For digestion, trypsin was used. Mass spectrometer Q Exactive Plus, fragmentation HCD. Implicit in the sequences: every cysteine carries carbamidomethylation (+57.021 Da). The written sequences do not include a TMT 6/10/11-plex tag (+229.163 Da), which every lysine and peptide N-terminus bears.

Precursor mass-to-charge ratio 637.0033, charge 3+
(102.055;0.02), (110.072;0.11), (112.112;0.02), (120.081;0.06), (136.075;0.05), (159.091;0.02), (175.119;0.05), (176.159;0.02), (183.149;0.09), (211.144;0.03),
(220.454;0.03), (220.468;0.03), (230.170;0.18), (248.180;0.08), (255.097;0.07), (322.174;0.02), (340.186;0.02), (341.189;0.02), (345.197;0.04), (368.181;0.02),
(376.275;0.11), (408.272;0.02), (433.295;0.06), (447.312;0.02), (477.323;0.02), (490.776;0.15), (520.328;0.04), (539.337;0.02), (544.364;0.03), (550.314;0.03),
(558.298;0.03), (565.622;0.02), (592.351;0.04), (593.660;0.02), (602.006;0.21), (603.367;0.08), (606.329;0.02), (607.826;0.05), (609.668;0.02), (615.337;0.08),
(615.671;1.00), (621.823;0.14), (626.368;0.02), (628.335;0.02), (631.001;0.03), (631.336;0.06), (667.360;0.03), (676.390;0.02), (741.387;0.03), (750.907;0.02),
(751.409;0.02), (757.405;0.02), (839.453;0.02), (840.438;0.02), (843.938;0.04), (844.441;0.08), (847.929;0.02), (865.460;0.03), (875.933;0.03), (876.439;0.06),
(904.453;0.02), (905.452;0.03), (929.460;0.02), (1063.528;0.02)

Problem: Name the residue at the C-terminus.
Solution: Lysine (K).

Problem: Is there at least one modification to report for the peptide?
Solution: Yes. The peptide carries the following: oxidation on M7.

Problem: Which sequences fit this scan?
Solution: DYKDFDM(ox)SGK, firm, 99%

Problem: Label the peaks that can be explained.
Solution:
m/z 376.275: y1
m/z 433.295: y2
m/z 520.328: y3
m/z 667.360: y4
m/z 929.460: y6
m/z 345.197: b1
m/z 490.776: b4^2+
m/z 621.823: b6^2+
m/z 603.367: y4-64
m/z 865.460: y6-64
m/z 615.671: p-64^3+
m/z 631.001: p-18^3+
m/z 120.081: immonium F
m/z 136.075: immonium Y
m/z 230.170: intact tag
m/z 631.336: p-18^3+ iso1

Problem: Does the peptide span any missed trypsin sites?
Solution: The enzyme failed to cut after K3, giving a count of 1.